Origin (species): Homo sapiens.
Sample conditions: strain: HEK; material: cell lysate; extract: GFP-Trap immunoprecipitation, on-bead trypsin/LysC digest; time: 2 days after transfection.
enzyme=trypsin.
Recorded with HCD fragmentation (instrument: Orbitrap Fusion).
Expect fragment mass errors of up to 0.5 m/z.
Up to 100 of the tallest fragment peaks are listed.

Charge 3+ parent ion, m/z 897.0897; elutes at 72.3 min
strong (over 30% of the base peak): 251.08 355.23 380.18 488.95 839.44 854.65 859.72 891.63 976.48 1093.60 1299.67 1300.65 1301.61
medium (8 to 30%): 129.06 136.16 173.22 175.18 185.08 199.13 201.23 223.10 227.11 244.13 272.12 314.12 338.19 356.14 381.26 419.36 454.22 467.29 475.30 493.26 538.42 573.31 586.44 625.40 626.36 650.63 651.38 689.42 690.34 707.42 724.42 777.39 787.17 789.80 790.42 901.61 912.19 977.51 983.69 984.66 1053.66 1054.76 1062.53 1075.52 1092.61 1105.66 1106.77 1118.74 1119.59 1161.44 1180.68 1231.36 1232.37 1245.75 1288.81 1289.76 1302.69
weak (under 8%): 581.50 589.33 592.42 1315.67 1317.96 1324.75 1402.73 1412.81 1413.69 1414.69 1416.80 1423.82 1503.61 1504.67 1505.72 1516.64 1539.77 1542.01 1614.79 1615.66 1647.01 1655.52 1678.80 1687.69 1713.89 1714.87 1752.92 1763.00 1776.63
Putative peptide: unassigned